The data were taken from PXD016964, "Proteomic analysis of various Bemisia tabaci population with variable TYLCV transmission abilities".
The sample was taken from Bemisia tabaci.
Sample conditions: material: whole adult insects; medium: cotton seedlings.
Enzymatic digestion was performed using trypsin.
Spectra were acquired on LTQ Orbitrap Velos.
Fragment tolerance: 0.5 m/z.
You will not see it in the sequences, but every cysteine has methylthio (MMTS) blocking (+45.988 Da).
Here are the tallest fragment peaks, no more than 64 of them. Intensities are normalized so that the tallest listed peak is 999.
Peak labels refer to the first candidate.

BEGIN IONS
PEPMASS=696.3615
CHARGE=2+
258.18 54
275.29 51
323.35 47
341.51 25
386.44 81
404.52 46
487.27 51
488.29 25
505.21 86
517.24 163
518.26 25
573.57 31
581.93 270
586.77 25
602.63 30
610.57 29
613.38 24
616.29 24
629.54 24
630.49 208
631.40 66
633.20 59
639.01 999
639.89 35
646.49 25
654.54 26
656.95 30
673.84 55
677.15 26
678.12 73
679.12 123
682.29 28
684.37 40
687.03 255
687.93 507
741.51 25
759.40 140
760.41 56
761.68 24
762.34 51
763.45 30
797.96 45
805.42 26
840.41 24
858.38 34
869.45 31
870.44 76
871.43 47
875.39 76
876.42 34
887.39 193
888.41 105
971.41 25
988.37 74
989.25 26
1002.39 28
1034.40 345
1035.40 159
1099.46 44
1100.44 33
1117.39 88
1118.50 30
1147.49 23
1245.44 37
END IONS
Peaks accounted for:
| m/z | ion |
|---|---|
| 517.24 | y4+ |
| 759.40 | y6+ +EI |
| 887.39 | y7+ +Q |
| 1034.40 | y8+ +F |
| 581.93 | y9++ +K |
| 639.01 | y10++ +N |
| 505.21 | b4+ |
| 633.20 | b5+ +Q |
| 762.34 | b6+ +E |
| 875.39 | b7+ +I |
| 988.37 | b8+ +L |
| 1117.39 | b9+ +E |
| 613.38 | y5-NH3+ |
| 869.45 | y7-H2O+ |
| 870.44 | y7-NH3+ |
| 487.27 | b4-H2O+ |
| 616.29 | b5-NH3+ |
| 858.38 | b7-NH3+ |
| 971.41 | b8-NH3+ |
| 1099.46 | b9-H2O+ |
| 630.49 | y5+ or y10-NH3++ |
| 687.03 | parent-H2O++ |
| 518.26 | y4+ 13C |
| 760.41 | y6+ 13C |
| 763.45 | b6+ 13C |
| 871.43 | y7-NH3+ 13C |
| 876.42 | b7+ 13C |
| 888.41 | y7+ 13C |
| 989.25 | b8+ 13C |
| 1035.40 | y8+ 13C |
| 1118.50 | b9+ 13C |
Candidate: DNKFQEILEQK, probability 99%
Formula: C61H98N16O21; Calculated mass: 1390.7092 Da; Error: -0.6 ppm; Explained intensity: 68%; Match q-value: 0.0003; Organism: Bemisia tabaci; Residues the ladder does not order: Q10-K11